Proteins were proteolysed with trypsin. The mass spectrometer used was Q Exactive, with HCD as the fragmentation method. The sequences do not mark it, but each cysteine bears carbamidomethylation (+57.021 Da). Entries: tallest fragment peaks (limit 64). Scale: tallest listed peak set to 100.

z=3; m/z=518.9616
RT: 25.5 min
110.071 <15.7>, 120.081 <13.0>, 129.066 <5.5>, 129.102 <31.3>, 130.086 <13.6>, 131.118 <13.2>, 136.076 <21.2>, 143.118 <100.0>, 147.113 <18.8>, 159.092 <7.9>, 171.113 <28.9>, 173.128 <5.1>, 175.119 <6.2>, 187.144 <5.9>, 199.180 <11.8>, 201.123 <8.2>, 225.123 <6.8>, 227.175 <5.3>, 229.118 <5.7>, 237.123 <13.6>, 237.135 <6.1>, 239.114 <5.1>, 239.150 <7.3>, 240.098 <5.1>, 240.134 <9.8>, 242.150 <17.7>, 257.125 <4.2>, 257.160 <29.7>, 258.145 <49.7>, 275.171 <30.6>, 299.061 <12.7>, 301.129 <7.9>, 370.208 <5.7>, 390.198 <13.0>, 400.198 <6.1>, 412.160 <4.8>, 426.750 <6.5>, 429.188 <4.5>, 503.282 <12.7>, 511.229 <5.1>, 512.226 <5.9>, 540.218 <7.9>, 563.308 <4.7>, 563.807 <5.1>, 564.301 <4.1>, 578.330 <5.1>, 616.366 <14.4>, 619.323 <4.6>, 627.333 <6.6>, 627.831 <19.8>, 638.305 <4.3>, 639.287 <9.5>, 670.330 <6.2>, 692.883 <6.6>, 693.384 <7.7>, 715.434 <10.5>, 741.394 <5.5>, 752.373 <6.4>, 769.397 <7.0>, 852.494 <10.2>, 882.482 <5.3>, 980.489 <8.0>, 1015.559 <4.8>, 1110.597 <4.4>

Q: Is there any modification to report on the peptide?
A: Negative.

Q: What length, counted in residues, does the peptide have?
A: The peptide has 13 residues.

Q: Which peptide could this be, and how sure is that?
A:
- GLLQQYHVILDQK - very strong, 99%

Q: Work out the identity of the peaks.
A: immonium H = 110.071, y1-H2O = 129.102, y1-NH3 = 130.086, immonium Y = 136.076, a2 = 143.118, y1 = 147.113, b2 = 171.113, int LL-CO = 199.180, int LD-CO = 201.123, int LL = 227.175, int LD = 229.118, int HV = 237.135, int LQ = 242.150, int QQ = 257.125, y2-H2O = 257.160, y2-NH3 = 258.145, y2 = 275.171, int YH = 301.129, int LQQ = 370.208, y3 = 390.198, int YHV = 400.198, y7²⁺ = 426.750, int QYH = 429.188, y4 = 503.282, y9-H2O²⁺ = 563.308, y9-H2O²⁺ M+1 = 563.807, y5 = 616.366, y10-H2O²⁺ = 627.333, y10-NH3²⁺ = 627.831, y11²⁺ = 692.883, y11²⁺ M+1 = 693.384, y6 = 715.434, y7 = 852.494, y8 = 1015.559

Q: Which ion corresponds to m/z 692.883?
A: The signal at m/z 692.883 corresponds to y11²⁺, namely the last 11 residues (LQQYHVILDQK), charge 2+.

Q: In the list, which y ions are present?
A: y1, y2, y3, y4, y5, y6, y7, y8 and y11.